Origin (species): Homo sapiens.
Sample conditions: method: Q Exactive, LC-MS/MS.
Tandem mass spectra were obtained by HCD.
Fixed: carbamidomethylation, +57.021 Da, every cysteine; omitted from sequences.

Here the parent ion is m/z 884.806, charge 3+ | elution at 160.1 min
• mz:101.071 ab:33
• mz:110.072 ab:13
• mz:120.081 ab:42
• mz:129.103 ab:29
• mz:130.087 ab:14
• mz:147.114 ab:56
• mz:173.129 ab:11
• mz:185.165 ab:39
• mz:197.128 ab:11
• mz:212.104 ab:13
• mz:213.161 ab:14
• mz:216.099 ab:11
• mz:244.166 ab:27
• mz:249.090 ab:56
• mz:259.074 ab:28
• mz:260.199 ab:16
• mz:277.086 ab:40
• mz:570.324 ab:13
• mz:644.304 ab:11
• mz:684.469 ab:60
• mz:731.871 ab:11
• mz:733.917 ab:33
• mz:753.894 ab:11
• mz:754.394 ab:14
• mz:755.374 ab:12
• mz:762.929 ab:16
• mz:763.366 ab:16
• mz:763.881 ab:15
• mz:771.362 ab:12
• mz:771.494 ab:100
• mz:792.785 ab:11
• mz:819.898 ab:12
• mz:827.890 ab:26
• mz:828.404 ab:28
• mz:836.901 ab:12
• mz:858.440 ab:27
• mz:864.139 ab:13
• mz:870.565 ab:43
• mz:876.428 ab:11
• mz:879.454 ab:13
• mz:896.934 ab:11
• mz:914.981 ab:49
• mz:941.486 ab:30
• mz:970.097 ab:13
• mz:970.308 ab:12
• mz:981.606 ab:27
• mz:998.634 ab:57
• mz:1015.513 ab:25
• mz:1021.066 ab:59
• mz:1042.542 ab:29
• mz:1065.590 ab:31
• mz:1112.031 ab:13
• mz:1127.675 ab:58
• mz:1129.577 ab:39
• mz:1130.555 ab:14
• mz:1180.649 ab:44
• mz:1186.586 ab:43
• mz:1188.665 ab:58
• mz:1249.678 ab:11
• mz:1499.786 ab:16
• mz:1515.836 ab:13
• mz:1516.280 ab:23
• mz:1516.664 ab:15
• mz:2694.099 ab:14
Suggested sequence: M(ox)EPLGRQLTSGPNQEQVSPLTLLK
Posterior probability: 99%
Mods: oxidation on M1 | Calculated monoisotopic mass: 2651.3953 Da | Explained intensity: 56% | Bond coverage: 13 of 23 | Organism: Homo sapiens | Measured neutral mass: 2651.396 Da | Order not shown by the fragments: M1-E2, P3-Q7, P12-Q14, P19-L22
Fragment assignments: 771.494 is y7 | 684.469 is y6 | 1188.665 is y22++ | 1127.675 is y10 | 998.634 is y9 | 249.090 is a2 | 147.114 is y1 | 1186.586 is b11 | 870.565 is y8 | 277.086 is b2 | 1129.577 is b10 | 101.071 is Imm-Q | 733.917 is y13++ | 941.486 is b8 | 1042.542 is b9 | 129.103 is y1-H2O | 828.404 is b7 | 259.074 is b2-H2O | 981.606 is y9-NH3 | 827.890 is b15++ | 763.366 is b14++ | 260.199 is y2 | 130.087 is y1-NH3 | 212.104 is int PN | 792.785 is y22+++